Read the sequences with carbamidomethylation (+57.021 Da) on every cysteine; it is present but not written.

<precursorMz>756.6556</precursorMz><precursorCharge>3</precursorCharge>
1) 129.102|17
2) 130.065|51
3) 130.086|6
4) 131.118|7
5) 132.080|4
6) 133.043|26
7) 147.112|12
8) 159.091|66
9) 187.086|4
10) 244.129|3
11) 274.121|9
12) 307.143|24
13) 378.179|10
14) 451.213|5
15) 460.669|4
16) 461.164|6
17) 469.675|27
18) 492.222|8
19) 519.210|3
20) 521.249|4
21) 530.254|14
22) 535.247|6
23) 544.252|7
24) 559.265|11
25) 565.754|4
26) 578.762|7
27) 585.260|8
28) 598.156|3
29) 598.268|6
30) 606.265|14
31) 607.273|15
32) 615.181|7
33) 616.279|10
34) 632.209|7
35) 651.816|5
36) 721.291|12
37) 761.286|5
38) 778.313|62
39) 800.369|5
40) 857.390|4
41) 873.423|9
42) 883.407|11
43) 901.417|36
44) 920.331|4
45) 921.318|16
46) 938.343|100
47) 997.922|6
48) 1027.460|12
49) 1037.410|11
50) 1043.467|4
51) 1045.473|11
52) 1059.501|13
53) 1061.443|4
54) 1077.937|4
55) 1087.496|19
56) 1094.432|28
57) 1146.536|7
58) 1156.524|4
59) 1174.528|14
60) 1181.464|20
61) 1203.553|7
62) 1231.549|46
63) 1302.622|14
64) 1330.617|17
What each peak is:
m/z 129.10: y1-H2O
m/z 130.09: y1-NH3
m/z 133.04: imm. C(cam)
m/z 147.11: y1
m/z 159.09: imm. W
m/z 244.13: int SGV
m/z 274.12: b2
m/z 307.14: y2
m/z 378.18: y3
m/z 451.21: b8++
m/z 461.16: y8-NH3++
m/z 469.68: y8++
m/z 492.22: y4
m/z 519.21: y9++
m/z 535.25: b9-H2O++
m/z 544.25: b9++
m/z 559.27: b4
m/z 578.76: b10-H2O++
m/z 606.27: y5
m/z 607.27: b11-H2O++
m/z 616.28: b11++
m/z 721.29: y6
m/z 761.29: y7-NH3
m/z 778.31: y7
m/z 800.37: b7
m/z 873.42: a8
m/z 883.41: b8-H2O
m/z 901.42: b8
m/z 921.32: y8-NH3
m/z 938.34: y8
m/z 997.92: y18++
m/z 1037.41: y9
m/z 1059.50: a9
m/z 1077.94: y19++
m/z 1087.50: b9
m/z 1094.43: y10
m/z 1146.54: a10
m/z 1156.52: b10-H2O
m/z 1174.53: b10
m/z 1181.46: y11
m/z 1203.55: a11
m/z 1231.55: b11
m/z 1302.62: a12
m/z 1330.62: b12
Sequence: LCERPSGTWSGVCGN(+0.98)NNACK
Match confidence: 85%
Also possible: LCERPSGTWSGVCGNN(+0.98)NACK 10%
Modified residues: deamidation on N15 | Monoisotopic mass: 2266.9518 Da | Mass error: -3.0 ppm | Intensity explained: 82% | Bonds covered: 16 of 19 | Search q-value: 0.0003 | Residues whose order the peaks leave open: E3-R4, P5-G7

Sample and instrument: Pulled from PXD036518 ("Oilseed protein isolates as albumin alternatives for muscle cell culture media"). Experimental condition: organism: Brassica napus; material: rapeseed protein isolate; extract: alkaline extraction, acid precipitation, soluble at pH 7.2, ultrafiltration 3 kDa. Proteolysis: trypsin. The instrument was Orbitrap Exploris 480, and the fragmentation method was HCD.